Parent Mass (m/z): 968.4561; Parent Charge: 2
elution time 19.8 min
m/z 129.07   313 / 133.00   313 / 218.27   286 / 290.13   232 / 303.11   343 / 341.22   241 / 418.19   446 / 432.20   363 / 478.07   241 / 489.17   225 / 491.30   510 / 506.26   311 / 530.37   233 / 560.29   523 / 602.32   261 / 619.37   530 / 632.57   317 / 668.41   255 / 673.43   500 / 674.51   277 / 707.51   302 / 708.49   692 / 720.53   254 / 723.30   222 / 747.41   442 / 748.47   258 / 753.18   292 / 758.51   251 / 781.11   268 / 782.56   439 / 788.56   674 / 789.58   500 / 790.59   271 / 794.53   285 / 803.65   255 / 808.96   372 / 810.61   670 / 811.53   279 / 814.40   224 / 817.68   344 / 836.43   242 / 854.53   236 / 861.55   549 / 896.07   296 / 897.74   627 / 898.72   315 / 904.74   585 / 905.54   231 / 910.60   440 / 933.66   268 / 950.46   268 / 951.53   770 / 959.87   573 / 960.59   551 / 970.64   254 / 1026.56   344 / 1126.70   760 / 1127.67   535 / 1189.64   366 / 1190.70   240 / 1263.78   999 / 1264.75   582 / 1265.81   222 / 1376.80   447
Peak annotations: 218.27 (y2); 491.30 (y4); 619.37 (y5); 747.41 (y6); 910.60 (y7); 1126.70 (y9); 1263.78 (y10); 632.57 (y10^2); 1376.80 (y11); 753.18 (y12^2); 817.68 (y13^2); 897.74 (y14^2); 303.11 (b3); 432.20 (b4); 560.29 (b5); 673.43 (b6); 810.61 (b7); 1026.56 (b9); 1189.64 (b10); 803.65 (b13^2); 602.32 (y5-NH3); 959.87 (prec-H2O^2); 674.51 (b6 M+1); 748.47 (y6 M+1); 811.53 (b7 M+1); 1127.67 (y9 M+1); 1190.70 (b10 M+1); 1264.75 (y10 M+1)
Candidate: AAC[Carbamidomethyl]EQLHSEYKQC[Carbamidomethyl]LAK, high
Modified residues: carbamidomethylation on C3 and carbamidomethylation on C13 | Chemical formula: C81H130N24O27S2 | Error: -0.1 ppm | Backbone bonds with an ion: 12 of 15 | Order not fixed by the main ion series: S8-E9, A15-K16

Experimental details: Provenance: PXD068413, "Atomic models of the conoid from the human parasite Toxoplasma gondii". organism=Toxoplasma gondii. Proteins were digested with trypsin. Measured on Orbitrap Eclipse. The fragment scans are low resolution (about ±0.5 m/z).